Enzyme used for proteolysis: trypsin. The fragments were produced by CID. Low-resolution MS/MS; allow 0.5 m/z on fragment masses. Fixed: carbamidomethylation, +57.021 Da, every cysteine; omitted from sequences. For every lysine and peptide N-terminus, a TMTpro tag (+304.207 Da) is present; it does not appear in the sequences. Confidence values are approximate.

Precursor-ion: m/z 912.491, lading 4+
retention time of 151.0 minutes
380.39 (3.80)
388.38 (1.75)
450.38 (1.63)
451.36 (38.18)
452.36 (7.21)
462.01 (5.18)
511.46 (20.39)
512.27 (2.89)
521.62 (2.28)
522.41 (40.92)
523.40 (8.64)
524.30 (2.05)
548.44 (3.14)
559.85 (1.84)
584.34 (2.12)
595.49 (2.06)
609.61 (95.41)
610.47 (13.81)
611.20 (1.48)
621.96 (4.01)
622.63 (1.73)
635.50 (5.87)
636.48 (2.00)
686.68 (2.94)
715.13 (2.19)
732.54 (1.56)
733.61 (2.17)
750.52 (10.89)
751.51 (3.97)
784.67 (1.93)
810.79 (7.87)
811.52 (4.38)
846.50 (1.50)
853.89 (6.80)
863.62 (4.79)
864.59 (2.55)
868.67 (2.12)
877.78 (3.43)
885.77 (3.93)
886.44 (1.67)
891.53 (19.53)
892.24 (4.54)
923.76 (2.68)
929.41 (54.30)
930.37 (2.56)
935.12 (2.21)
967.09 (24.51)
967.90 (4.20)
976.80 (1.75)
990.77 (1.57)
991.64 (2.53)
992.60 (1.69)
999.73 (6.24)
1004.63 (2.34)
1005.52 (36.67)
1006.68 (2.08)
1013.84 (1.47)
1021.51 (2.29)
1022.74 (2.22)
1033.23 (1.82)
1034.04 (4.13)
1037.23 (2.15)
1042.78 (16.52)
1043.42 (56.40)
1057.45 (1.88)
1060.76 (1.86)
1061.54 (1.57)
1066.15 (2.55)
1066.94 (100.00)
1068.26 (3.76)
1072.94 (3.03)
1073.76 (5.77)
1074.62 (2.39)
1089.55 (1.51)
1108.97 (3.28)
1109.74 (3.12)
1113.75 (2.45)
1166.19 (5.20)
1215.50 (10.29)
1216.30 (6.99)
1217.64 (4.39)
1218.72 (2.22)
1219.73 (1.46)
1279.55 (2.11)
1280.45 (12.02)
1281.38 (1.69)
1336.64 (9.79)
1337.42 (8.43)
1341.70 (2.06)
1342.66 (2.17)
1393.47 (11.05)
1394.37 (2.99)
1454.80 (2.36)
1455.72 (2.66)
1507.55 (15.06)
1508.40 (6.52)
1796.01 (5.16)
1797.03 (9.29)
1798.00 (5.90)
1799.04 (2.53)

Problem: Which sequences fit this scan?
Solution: MADHYVPVPGGPNNNNYANVELILDIAK
Match confidence: 0.99

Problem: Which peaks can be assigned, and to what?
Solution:
380.39  b4++
451.36  y1+
452.36  y1+ isotope
511.46  b6++
522.41  y2+
523.40  y2+ isotope
609.61  b8++
635.50  y3+
636.48  y3+ isotope
750.52  y4+
751.51  y4+ isotope
863.62  y5+
864.59  y5+ isotope
991.64  b16++
1004.63  y15++
1021.51  b6+
1215.50  b20++ or y20++
1217.64  b8+
1279.55  b21++
1336.64  b22++

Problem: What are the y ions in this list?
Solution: y1, y2, y3, y4, y5 and y15.

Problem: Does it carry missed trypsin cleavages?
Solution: No missed cleavages.

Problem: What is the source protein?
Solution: Acetyl-CoA carboxylase 1 (ACACA, Q13085), residues 171 to 198.